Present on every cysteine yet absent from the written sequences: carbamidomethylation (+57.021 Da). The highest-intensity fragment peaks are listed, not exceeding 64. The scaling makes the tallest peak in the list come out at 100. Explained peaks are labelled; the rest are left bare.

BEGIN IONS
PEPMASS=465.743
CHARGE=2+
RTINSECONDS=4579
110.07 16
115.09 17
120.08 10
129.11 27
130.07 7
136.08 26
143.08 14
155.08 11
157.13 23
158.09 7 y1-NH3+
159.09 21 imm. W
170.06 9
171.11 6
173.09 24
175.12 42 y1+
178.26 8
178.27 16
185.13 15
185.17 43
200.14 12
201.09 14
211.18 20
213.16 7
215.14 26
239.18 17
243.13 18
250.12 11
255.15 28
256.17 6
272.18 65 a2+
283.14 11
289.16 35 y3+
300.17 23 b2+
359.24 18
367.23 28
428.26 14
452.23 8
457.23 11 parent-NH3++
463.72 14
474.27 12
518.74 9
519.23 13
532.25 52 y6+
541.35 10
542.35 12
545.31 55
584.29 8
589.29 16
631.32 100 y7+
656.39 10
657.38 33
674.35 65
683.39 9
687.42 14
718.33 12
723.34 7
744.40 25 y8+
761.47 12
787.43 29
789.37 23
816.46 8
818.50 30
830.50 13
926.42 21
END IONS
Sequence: WLVGADGGR
Confidence in the match: 99%
Runners-up: none in contention
Molecular formula: C41H63N13O12 | Theoretical neutral mass: 929.4719 Da | Explained intensity: 29% | Bond coverage: 5 of 8 | From protein: Probable monooxygenase protein (RHE_CH02034, Q2K8L8) | Organism: Rhizobium etli
Probably mixed in: VIAENYLQHAEHYNR, 4+, precursor 464.98. Ions: 213.16 is b2+, 452.23 is y3+, 589.29 is y4+, 718.33 is y5+, 789.37 is y6+, 926.42 is y7+

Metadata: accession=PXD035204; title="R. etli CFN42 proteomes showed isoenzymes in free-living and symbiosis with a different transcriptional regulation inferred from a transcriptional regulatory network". Organism(s): Rhizobium etli CFN 42. Recorded for this sample: strain: CFN42; material: free-living cells; setting: free-living culture; time: 6 h growth; medium: minimal medium with ammonium chloride and succinate. Proteins were subjected to digestion with trypsin. Fragmentation was carried out by HCD, with LTQ as the instrument.